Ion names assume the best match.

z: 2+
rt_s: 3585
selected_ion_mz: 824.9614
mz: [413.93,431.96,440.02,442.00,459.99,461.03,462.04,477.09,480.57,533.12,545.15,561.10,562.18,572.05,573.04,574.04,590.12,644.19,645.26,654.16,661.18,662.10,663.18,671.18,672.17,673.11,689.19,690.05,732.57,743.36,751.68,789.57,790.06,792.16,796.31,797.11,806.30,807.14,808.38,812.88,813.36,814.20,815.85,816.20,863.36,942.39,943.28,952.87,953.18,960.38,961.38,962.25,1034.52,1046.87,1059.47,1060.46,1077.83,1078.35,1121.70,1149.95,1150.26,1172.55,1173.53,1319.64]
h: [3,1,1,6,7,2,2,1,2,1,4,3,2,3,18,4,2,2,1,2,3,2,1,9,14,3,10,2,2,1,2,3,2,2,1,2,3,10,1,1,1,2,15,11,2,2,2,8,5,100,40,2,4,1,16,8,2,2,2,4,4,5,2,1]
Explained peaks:
960.38: y9+
1059.47: y10+
1172.55: y11+
590.12: b6+
689.19: b7+
459.99: b5-NH3+
572.05: b6-H2O+
573.04: b6-NH3+
671.18: b7-H2O+
672.17: b7-NH3+
661.18: a7+
815.85: precursor-H2O++
461.03: b5-NH3+ 13C
574.04: b6-NH3+ 13C
673.11: b7-NH3+ 13C
690.05: b7+ 13C
961.38: y9+ 13C
1060.46: y10+ 13C
1173.53: y11+ 13C
Interpretation: QGGSFIVPPNLVHGVK (very high)
Chemical formula: C76H121N21O20; Monoisotopic mass: 1647.9097 Da; Error: -0.9 ppm; Explained intensity: 69%; Cleavages seen: 3 of 15; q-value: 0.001

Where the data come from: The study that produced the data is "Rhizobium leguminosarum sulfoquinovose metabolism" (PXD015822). Biological source: Rhizobium cf. leguminosarum. The study examines how Rhizobium leguminosarum metabolises sulfoquinovose by comparing whole-cell proteomes of cultures grown with and without sulfoquinovose. Five biological replicates per growth condition were analysed by label-free quantification. Conditions of this sample: material: whole cell lysate; treatment: sulfoquinovose. Digestion was done with trypsin. Spectra were acquired by CID fragmentation; the instrument was LTQ Orbitrap Elite. Fragment tolerance: 0.5 m/z.